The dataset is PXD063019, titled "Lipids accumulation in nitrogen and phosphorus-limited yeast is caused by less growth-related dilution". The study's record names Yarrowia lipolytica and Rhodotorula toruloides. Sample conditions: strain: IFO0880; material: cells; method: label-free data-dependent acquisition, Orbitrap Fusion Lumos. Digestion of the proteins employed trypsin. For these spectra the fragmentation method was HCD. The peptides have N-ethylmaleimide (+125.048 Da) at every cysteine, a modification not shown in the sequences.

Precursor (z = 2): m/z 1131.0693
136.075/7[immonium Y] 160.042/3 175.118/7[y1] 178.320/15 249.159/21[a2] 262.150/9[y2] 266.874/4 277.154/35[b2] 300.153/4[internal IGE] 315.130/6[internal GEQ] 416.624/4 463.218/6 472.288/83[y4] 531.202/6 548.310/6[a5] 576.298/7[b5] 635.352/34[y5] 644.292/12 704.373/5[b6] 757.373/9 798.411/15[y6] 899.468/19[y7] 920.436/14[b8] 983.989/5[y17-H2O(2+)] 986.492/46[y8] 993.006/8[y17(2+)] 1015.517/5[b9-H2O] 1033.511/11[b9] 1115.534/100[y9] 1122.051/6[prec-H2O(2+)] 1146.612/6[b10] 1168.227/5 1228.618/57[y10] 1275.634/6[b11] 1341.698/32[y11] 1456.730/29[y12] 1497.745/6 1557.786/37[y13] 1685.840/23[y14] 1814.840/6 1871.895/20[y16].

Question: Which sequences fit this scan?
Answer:
- YLIGEQTDLIESTYYPISR - very strong, 99%

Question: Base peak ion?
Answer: m/z 1115.534 corresponds to y9, i.e. the last 9 residues (ESTYYPISR), charge 1+.

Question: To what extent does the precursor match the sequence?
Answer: The expected m/z is 1131.0704, making the error -1.0 ppm.